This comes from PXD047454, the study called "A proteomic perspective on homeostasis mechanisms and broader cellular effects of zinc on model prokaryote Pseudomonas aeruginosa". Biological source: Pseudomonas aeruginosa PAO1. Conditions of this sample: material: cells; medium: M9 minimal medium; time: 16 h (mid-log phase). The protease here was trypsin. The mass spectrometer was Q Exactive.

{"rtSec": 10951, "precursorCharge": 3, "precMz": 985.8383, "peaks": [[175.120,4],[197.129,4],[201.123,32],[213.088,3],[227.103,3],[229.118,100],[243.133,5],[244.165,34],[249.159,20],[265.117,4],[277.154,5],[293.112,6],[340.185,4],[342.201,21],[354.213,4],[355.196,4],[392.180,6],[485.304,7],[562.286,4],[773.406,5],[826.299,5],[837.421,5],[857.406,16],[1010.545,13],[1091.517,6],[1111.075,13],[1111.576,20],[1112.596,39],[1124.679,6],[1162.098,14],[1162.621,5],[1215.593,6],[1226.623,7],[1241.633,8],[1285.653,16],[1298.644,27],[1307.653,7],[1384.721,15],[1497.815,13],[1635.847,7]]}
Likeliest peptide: VEIYETPFDNLHIVTSSPELADLQPK
Match probability: 90%
Other contenders: none close
Modified residues: none; Share of listed intensity explained: 72%; From protein: AAA domain-containing protein (PA5028, Q9HUE1); Position in protein: 78-103; Observed mass: 2954.493 Da
Identified fragments:
244.17 y2
485.30 y4
1010.55 y9
1285.65 y12
1384.72 y13
1497.82 y14
1111.08 y20++
1307.65 y23++
229.12 b2
342.20 b3
354.21 y3-H2O
355.20 y3-NH3
1298.64 y23-H2O++
201.12 a2
227.10 int. PE
243.13 int. EI
249.16 int. IY-CO
265.12 int. YE-CO
277.15 int. IY
293.11 int. YE
340.19 int. PEL
1111.58 y20++ 13C